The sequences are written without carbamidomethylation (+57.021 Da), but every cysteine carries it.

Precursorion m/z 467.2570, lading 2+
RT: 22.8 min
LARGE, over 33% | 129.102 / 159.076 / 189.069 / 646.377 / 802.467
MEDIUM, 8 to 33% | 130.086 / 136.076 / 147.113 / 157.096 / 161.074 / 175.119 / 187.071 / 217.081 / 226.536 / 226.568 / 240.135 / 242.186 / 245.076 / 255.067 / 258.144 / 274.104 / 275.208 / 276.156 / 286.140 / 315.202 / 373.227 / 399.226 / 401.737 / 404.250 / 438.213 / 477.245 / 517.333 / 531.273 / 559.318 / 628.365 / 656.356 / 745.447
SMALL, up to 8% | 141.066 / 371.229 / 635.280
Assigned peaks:
147.113: y1
276.156: y2
404.250: y3
517.333: y4
646.377: y5
745.447: y6
373.227: y6^2
802.467: y7
401.737: y7^2
189.069: b2
129.102: y1-H2O
130.086: y1-NH3
258.144: y2-H2O
628.365: y5-H2O
161.074: a2
157.096: internal-GV
242.186: internal-LK
286.140: internal-GVE
371.229: internal-ELK
399.226: internal-GVEL
Call: MGVELKEK
Assignment confidence: secure, 99%
Modifications: none; Calculated monoisotopic mass: 932.5001 Da; Share of listed intensity explained: 64%; Cleavages seen: 7 of 7; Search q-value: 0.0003; Protein match: glutamate formimidoyltransferase (ftcD, A0ABX5QQN5); Protein positions: 216-223; Organism: Fervidobacterium changbaicum; Observed mass: 932.499 Da

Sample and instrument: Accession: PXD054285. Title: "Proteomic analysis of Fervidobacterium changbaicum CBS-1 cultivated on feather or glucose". Sample from Fervidobacterium changbaicum. The sample: strain: CBS-1; genome: CP026721. enzyme=trypsin. The spectra were recorded on Orbitrap Exploris 480.